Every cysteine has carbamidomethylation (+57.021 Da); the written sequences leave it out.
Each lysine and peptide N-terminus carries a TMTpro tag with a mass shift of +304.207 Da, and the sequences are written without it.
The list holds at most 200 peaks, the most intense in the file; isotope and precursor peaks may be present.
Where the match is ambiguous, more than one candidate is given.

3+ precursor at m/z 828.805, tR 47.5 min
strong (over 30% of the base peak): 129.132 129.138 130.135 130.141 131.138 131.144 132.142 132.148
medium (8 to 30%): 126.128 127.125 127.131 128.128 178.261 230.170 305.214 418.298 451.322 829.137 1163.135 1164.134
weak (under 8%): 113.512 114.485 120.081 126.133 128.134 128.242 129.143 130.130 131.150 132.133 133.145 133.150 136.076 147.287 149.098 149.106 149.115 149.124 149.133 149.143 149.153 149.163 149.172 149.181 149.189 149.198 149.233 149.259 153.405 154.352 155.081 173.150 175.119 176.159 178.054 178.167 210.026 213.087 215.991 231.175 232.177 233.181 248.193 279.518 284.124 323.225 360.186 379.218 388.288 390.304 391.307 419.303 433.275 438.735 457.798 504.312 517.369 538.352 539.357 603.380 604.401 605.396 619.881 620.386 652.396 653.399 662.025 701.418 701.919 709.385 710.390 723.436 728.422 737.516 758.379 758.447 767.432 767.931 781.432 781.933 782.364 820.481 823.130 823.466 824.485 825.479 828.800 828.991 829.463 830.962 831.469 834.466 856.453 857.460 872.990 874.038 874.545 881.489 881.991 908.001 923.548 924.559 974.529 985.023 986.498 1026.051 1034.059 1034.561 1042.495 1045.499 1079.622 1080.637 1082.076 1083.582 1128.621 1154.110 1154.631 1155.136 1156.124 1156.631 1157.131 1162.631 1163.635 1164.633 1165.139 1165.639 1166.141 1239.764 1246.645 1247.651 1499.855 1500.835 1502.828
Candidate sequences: {"IVSSKDYCVTANSK": 0.99}
Modifications: only the fixed ones; Share of listed intensity explained: 72%; Species: Mus musculus
Matched peaks:
126.13 reporter ion
126.13 reporter ion
127.13 reporter ion
127.13 reporter ion
128.13 reporter ion
128.13 reporter ion
129.13 reporter ion
129.14 reporter ion
129.14 reporter ion
130.13 reporter ion
130.14 reporter ion
130.14 reporter ion
131.14 reporter ion
131.14 reporter ion
131.15 reporter ion
132.13 reporter ion
132.14 reporter ion
132.15 reporter ion
133.15 reporter ion
133.15 reporter ion
136.08 Y immonium
305.21 intact tag
390.30 a1
391.31 a1+i
418.30 b1
419.30 b1+i
451.32 y1
517.37 b2
538.35 y2
539.36 y2+i
604.40 b3
619.88 b6²⁺
620.39 b6²⁺+i
652.40 y3
653.40 y3+i
701.42 b7²⁺
701.92 b7²⁺+i
723.44 y4
781.43 b8²⁺
781.93 b8²⁺+i
823.13 prec-NH3³⁺
823.47 prec-NH3³⁺+i
824.49 y5
828.80 prec³⁺
830.96 b9²⁺
831.47 b9²⁺+i
881.49 b10²⁺
881.99 b10²⁺+i
908.00 b11-H2O²⁺
923.55 y6
924.56 y6+i
1034.06 y13²⁺
1034.56 y13²⁺+i
1083.58 y7
1246.65 y8
1247.65 y8+i

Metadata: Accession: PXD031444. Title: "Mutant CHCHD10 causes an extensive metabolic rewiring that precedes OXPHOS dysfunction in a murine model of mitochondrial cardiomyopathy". Species sampled: Mus musculus. Recorded for this sample: material: heart. Proteins were digested with trypsin. Peptides were fragmented with HCD and the spectra were recorded on Orbitrap Fusion Lumos.